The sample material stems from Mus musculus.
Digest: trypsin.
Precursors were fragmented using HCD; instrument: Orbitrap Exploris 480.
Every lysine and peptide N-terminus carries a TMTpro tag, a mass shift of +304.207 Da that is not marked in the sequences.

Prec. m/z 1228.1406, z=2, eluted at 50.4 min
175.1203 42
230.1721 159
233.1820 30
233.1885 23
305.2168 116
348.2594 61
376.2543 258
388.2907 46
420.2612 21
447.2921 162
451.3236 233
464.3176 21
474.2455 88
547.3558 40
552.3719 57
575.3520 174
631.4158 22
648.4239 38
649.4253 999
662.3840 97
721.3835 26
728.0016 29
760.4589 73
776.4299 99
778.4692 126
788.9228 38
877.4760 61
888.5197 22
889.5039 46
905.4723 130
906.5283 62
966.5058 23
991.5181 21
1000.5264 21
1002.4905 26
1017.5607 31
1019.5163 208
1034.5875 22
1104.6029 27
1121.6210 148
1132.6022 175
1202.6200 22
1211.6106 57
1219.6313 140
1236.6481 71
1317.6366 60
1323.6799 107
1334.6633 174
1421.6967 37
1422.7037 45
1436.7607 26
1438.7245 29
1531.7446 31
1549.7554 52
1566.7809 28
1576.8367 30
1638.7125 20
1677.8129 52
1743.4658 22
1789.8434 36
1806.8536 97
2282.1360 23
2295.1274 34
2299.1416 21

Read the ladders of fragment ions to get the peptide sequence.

For the precursor at m/z 1228.1406 in charge state 2+, the neutral mass is 2454.267 Da.

y series (read from the C-terminus; start 19.018, water plus a proton):
y1 451.3236: +432.3058 = K(+304.21)
y2 552.3719: +101.0483 = T
y3 649.4253: +97.0534 = P
y4 778.4692: +129.0439 = E
y5 906.5283: +128.0591 = Q
y6 1034.5875: +128.0592 = Q
y7 1121.6210: +87.0335 = S
y8 1236.6481: +115.0271 = D
y9 1323.6799: +87.0318 = S
y10 1436.7607: +113.0808 = L/I
Last y ion to MH+: 1018.51 = an open gap

We read the b series from the N-terminus, starting from a proton (1.007):
b1 376.2543: +375.2470 = A with the terminal +304.21
b2 447.2921: +71.0378 = A
b3 575.3520: +128.0599 = Q
b4 662.3840: +87.0320 = S
b5 776.4299: +114.0459 = N
b6 905.4723: +129.0424 = E
b7 1019.5163: +114.0440 = N
b8 1132.6022: +113.0859 = L/I
b9 1219.6313: +87.0291 = S
b10 1334.6633: +115.0320 = D
b11 1421.6967: +87.0334 = S
b12 1549.7554: +128.0587 = Q
b13 1677.8129: +128.0575 = Q
b14 1806.8536: +129.0407 = E
The whole peptide (MH+ - H2O) lies 630.41 above the last b ion, matching an open gap

Spectrum assigned to AAQSNENLSDSQQEPTK (calc. 2454.248 Da). Caveat: nothing in these steps tells L from I.

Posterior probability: 0.99
Ions assigned: 305.22: tag ion, 348.26: a1, 376.25: b1, 447.29: b2, 451.32: y1, 547.36: a3, 552.37: y2, 575.35: b3, 631.42: y3-H2O, 649.43: y3, 662.38: b4, 760.46: y4-H2O, 776.43: b5, 778.47: y4, 877.48: a6, 888.52: y5-H2O, 889.50: y5-NH3, 905.47: b6, 906.53: y5, 991.52: a7, 1002.49: b7-NH3, 1017.56: y6-NH3, 1019.52: b7, 1034.59: y6, 1104.60: y7-NH3, 1121.62: y7, 1132.60: b8, 1219.63: b9, 1236.65: y8, 1317.64: b10-NH3, 1323.68: y9, 1334.66: b10, 1421.70: b11, 1422.70: b11 M+1, 1436.76: y10, 1531.74: b12-H2O, 1549.76: b12, 1677.81: b13, 1789.84: b14-NH3, 1806.85: b14